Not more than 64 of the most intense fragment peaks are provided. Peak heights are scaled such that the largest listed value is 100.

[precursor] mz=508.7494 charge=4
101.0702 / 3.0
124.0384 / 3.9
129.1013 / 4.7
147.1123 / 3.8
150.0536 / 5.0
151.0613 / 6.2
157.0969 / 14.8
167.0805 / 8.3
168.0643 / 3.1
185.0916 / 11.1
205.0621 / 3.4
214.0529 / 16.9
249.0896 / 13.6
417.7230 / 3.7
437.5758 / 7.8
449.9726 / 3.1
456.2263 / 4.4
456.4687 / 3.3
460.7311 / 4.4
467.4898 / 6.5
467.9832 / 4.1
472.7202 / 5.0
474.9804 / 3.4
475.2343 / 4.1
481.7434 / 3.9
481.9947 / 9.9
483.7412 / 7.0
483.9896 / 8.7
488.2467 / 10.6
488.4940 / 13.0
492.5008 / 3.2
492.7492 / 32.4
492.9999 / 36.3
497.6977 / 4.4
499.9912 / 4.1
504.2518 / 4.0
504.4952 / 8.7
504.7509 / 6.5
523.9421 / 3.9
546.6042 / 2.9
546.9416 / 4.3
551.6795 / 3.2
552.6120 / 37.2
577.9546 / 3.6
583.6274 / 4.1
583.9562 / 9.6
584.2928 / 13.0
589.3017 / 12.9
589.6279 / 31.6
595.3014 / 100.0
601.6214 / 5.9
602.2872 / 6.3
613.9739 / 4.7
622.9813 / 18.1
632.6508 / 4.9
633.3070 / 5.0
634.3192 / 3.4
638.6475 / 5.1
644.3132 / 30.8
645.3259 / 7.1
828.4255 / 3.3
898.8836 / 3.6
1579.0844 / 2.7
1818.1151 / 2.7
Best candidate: TM[Oxidation]QSEETRVWHRRDGK
Confidence: probable, 90%
Close rivals: -
PTMs: oxidation on M2 | Mass error: -1.0 ppm | Matched intensity: 47% | Cleavages seen: 5 of 15 | From protein: Calcium/calmodulin-dependent protein kinase type II subunit delta (CAMK2D, Q13557) | Order taken from the database: S4-E6, T7-G15
Labelled peaks: 101.0702 is Q immonium | 129.1013 is y1-H2O | 147.1123 is y1 | 185.0916 is b2-CH4SO | 249.0896 is b2 | 437.5758 is y10+++ | 492.7492 is prec-CH4SO++++ | 492.9999 is prec-CH4SO++++ iso1 | 504.4952 is prec-NH3++++ | 504.7509 is prec-NH3++++ iso1 | 552.6120 is y13+++ | 595.3014 is y14+++ | 644.3132 is y15+++ | 828.4255 is y13++

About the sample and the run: Organism of origin: Homo sapiens. Enzymatic digestion was performed using trypsin. The data were collected using HCD fragmentation.